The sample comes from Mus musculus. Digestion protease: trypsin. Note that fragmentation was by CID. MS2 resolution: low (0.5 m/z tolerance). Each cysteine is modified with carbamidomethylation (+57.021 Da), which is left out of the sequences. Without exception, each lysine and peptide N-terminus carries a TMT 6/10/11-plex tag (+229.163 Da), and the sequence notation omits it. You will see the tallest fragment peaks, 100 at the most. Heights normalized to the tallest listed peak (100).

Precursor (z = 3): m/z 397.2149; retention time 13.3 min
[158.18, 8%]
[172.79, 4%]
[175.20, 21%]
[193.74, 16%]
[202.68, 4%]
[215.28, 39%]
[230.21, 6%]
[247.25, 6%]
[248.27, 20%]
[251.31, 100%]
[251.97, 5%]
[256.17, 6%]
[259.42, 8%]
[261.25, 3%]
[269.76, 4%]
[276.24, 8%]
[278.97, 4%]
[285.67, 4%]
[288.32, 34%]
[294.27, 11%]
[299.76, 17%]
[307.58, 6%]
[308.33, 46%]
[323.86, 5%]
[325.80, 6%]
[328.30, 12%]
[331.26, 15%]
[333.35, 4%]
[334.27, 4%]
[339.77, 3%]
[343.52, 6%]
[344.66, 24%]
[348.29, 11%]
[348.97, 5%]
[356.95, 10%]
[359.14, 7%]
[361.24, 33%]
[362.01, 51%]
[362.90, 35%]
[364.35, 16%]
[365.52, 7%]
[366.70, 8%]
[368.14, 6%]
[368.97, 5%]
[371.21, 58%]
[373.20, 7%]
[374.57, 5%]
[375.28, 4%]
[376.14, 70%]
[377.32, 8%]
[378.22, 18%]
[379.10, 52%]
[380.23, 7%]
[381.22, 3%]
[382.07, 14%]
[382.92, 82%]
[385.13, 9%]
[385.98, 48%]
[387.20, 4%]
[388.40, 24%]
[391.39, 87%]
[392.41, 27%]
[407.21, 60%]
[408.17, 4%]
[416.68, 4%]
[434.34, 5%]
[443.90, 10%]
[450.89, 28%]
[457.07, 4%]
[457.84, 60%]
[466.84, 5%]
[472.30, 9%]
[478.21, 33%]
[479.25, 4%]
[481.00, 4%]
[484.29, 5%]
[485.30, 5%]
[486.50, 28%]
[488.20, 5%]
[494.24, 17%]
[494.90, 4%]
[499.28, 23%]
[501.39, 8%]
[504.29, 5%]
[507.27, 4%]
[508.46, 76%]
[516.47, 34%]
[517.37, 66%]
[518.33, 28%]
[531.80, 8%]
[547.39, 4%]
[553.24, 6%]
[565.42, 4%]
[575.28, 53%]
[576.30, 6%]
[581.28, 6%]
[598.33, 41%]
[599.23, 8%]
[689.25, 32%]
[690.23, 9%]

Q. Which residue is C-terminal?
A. Arginine, R.

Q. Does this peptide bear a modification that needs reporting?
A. No.

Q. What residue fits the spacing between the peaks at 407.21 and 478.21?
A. Taking the difference yields 71.00, in agreement with alanine (A), residue mass 71.04.

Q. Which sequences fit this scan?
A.
1. RDNPAMTR: confident

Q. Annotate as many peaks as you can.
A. 175.20 is y1; 193.74 is b1++; 251.31 is b2++; 276.24 is y2; 288.32 is y5++; 308.33 is b3++; 356.95 is b4++; 391.39 is precursor-H2O+++; 407.21 is y3; 408.17 is y3 M+1; 457.84 is b6++; 478.21 is y4; 479.25 is y4 M+1; 499.28 is b7-H2O++; 508.46 is b7++; 575.28 is y5; 576.30 is y5 M+1; 689.25 is y6; 690.23 is y6 M+1

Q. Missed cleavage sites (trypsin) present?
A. 1, located after R1.